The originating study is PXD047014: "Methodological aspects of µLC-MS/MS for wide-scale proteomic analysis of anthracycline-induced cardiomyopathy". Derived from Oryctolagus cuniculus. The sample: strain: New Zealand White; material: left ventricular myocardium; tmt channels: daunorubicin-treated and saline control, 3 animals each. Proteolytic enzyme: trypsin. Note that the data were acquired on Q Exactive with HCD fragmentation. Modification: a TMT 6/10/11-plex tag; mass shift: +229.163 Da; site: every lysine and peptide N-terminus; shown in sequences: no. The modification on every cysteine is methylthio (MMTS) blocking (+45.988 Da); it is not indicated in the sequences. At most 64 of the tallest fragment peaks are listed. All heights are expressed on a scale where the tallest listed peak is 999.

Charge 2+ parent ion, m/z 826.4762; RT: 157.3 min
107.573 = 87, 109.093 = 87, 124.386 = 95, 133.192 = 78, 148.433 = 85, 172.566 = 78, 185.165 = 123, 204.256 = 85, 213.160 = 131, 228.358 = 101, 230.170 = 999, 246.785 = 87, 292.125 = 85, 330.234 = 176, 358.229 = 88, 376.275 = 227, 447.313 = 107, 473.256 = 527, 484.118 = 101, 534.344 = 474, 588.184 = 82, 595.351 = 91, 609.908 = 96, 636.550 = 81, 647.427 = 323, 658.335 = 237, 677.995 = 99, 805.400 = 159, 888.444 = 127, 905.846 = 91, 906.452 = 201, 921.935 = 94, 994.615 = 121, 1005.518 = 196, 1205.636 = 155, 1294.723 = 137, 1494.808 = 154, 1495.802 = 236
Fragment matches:
  230.170 tag ion
  473.256 b2+
  534.344 y3+
  647.427 y4+
  658.335 b4+
  376.275 y1+
  906.452 b6+
  1005.518 b7+
  330.234 a1+
  805.400 b5+
  1205.636 b9+
  1294.723 y10+
  213.160 internal-VL
  888.444 b6-H2O+
  185.165 internal-VL-CO
  994.615 y7+
  447.313 y2+
  358.229 b1+
Peptide call: QDGQFTVLSAK
Chance of being right: 99%
Mods: only the fixed ones
Chemical formula: C68[13C]8H124N16[15N]2O22
Calculated mass: 1650.9347 Da
Error: +1.9 ppm
Share of listed intensity explained: 69%
Bond coverage: 9 of 10
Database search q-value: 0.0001
Protein match: Alpha-2-HS-glycoprotein (AHSG, P80191)
Residues: 118-128
Protein's organism: Oryctolagus cuniculus
Precursor neutral mass: 1650.938 Da